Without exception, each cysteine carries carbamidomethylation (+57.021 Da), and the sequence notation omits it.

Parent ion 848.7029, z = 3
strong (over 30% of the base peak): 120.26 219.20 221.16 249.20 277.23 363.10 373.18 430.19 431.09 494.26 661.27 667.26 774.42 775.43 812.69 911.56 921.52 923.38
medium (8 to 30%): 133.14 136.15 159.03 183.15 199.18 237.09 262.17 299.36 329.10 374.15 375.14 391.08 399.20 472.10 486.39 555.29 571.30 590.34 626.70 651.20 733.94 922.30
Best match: (-17.03)-QVTCLQDFFGDDDVFIACGPEK (90%)
Share of listed intensity explained: 31% | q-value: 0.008 | Source protein: Serine/threonine-protein kinase DCLK2 (Dclk2, Q5MPA9) | Location: 251-272 | Organism: Rattus norvegicus | Neutral mass: 2543.087 Da
Ion assignments: 120.26 = F immonium | 183.15 = a2 | 373.18 = y3 | 430.19 = y4 | 472.10 = b4 | 590.34 = y5 | 661.27 = y6 | 774.42 = y7 | 775.43 = y7 iso1 | 812.69 = b14(2+) | 921.52 = y8

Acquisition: The sample material stems from Rattus norvegicus. The sample: material: cortical neuron lysate; time: 7 days in vitro; extract: GST-14-3-3 epsilon pull-down. The peptides result from digestion with trypsin. MS/MS acquired on Orbitrap Fusion. Fragment masses are of low resolution, good to about 0.5 m/z.